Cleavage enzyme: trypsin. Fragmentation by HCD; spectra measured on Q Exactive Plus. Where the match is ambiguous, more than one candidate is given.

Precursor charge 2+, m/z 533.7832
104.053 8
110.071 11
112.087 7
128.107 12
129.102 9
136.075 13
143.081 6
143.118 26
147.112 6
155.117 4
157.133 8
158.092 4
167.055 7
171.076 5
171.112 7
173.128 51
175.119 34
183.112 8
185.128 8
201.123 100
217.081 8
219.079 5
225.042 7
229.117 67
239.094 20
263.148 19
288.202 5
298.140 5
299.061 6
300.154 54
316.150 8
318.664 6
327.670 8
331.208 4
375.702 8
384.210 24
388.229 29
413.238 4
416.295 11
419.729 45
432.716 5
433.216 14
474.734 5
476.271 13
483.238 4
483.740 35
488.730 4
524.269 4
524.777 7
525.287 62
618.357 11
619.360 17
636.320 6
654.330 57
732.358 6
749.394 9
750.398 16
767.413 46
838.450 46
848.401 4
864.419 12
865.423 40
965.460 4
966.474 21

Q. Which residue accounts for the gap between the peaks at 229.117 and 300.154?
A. The step is 71.037; alanine (A) has residue mass 71.037 and matches it.

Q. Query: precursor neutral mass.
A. 1065.552 Da. Working: subtract the proton mass 1.00728 from the m/z, then multiply by 2.

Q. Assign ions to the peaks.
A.
m/z 175.119: y1 +R
m/z 331.208: y3 +GV
m/z 388.229: y4 +G
m/z 525.287: y5 +H
m/z 263.148: y5++
m/z 654.330: y6 +E
m/z 327.670: y6++
m/z 767.413: y7 +L
m/z 384.210: y7++
m/z 838.450: y8 +A
m/z 419.729: y8++
m/z 476.271: y9++ +L
m/z 229.117: b2 +DL
m/z 300.154: b3 +A
m/z 413.238: b4 +L
m/z 158.092: y1-NH3
m/z 636.320: y6-H2O
m/z 318.664: y6-H2O++
m/z 524.269: b5-H2O
m/z 201.123: a2
m/z 524.777: precursor-H2O++
m/z 157.133: internal LA-CO
m/z 185.128: internal LA
m/z 110.071: H immonium
m/z 112.087: R-NH3 immonium

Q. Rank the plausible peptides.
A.
- DLALEHGGVR [99%]

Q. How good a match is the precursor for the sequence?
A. From the calculated m/z, 533.7856, an error of -4.6 ppm follows.

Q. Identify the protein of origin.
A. TauD/TfdA-like domain-containing protein (Mp_5g22780, A0AAF6BL88), residues 387 to 396 (not unique: other genes encoding it, 1).

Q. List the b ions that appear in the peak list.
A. b2, b3 and b4.

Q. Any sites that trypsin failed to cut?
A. Missed sites: 0.